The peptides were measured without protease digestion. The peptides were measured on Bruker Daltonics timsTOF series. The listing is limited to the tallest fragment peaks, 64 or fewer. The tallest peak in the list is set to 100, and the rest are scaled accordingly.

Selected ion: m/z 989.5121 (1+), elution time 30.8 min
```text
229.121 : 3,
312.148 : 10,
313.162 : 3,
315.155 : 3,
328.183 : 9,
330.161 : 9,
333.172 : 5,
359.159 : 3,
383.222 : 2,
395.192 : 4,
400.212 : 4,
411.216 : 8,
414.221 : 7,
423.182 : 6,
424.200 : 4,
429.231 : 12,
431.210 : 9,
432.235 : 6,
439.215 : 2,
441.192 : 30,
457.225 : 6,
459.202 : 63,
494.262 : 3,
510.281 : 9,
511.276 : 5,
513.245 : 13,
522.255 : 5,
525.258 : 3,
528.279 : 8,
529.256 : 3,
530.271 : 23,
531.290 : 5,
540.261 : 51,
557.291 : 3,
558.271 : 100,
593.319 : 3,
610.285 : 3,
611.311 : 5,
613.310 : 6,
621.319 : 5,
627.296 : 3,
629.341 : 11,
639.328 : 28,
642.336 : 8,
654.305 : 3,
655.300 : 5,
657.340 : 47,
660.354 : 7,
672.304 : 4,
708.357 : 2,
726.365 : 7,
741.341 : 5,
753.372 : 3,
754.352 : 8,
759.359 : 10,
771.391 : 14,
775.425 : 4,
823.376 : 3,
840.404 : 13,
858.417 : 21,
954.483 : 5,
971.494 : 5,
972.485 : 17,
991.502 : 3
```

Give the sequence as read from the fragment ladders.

Precursor (1+) at m/z 989.5121: neutral mass 988.505 Da.

The y-ion series, read from the C-terminus, with a start of 19.018 (water plus a proton):
y? 333.172: +314.154 = a mass that would fit Q + W
y? 432.235: +99.063 = V
y? 660.354: +228.119 = a mass that would fit D + L/I, or E + V
The gap from the last y ion to the whole peptide (MH+) is 329.16, which corresponds to an unresolved gap

Reading from the N-terminal end, the b series starts at a proton (1.007):
b? 330.161: +329.154 = an unresolved gap
b? 459.202: +129.041 = E
b? 558.271: +99.069 = V
b? 657.340: +99.069 = V
b? 771.391: +114.051 = N
b? 858.417: +87.026 = S
Between the last b ion and the whole peptide (MH+ - H2O): 113.08 = L/I

From these steps alone: {329.154}EVVNSL. L stands for leucine or isoleucine, which have the same mass.

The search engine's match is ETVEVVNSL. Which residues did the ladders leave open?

- ETV: calculated 329.159, observed 329.154
Total: 988.508 Da calculated, 988.505 Da from the precursor.

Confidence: confident
Labelled peaks:
328.183	internal VEV
330.161	b3
333.172	y3
400.212	internal VVNS
414.221	y4-H2O
429.231	internal TVEV
431.210	a4
432.235	y4
441.192	b4-H2O
459.202	b4
530.271	a5
540.261	b5-H2O
558.271	b5
629.341	a6
639.328	b6-H2O
642.336	y6-H2O
657.340	b6
660.354	y6
753.372	b7-H2O
754.352	b7-NH3
771.391	b7
840.404	b8-H2O
858.417	b8
971.494	p-H2O
972.485	p-NH3